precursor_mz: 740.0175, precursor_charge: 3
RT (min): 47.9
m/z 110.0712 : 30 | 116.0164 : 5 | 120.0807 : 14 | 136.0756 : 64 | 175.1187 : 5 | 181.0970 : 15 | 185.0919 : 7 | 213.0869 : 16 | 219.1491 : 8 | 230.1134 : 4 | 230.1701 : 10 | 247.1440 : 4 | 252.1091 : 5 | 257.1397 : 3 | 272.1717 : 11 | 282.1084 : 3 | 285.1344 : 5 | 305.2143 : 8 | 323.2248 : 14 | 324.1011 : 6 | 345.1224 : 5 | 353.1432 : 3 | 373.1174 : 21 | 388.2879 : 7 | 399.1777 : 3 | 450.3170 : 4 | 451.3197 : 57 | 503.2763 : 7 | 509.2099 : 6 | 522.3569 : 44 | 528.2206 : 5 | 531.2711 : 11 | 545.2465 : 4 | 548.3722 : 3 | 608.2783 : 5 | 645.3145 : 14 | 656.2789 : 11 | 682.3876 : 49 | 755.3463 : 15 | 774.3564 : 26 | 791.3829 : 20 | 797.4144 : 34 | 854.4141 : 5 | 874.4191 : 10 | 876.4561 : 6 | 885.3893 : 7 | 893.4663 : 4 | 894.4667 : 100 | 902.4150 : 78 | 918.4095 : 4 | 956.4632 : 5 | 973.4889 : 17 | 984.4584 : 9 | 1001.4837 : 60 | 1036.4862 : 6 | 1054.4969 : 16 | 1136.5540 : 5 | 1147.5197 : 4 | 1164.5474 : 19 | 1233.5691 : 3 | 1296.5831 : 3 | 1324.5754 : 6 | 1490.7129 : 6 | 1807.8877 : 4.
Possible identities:
* FVFHNEQVYC(cam)PDC(cam)AK(tmtpro) (99%)
Modified residues: carbamidomethylation on C10, carbamidomethylation on C13 and a TMTpro tag on K15
Formula: C93[13C]7H145N23[15N]2O28S2
Monoisotopic mass: 2217.0308 Da
Error: -0.1 ppm
Backbone bonds with an ion: 12 of 14
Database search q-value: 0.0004
Source protein: Four and a half LIM domains protein 1 (Fhl1, Q9WUH4)
Protein positions: 264-278
Fragment matches: imm. H 110.0712, imm. F 120.0807, imm. Y 136.0756, internal PD-28 185.0919, internal PD 213.0869, a2 219.1491, b2 247.1440, internal HN 252.1091, internal FH-28 257.1397, internal FH 285.1344, whole tag 305.2143, internal YC(cam) 324.1011, internal C(cam)PD 373.1174, internal FHN 399.1777, y1 451.3197, a4 503.2763, internal HNEQ 509.2099, y2 522.3569, internal FHNE 528.2206, b4 531.2711, b5 645.3145, y3 682.3876, b6 774.3564, y4 797.4144, a7 874.4191, y5-18 876.4561, b7-17 885.3893, y5 894.4667, b7 902.4150, a8 973.4889, b8-17 984.4584, b8 1001.4837, y6-18 1036.4862, y6 1054.4969, a9 1136.5540, b9-17 1147.5197, b9 1164.5474, a10 1296.5831, b10 1324.5754

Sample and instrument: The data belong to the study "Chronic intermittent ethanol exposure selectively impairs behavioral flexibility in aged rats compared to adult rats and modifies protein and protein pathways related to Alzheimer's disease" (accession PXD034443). organism=Rattus norvegicus. Conditions of this sample: material: hippocampus; time: young adult (8 weeks old at start); tmt mix: ethanol gavage and water gavage rats; fraction: 23. The digestion used trypsin. The experiment used Q Exactive HF as its mass spectrometer.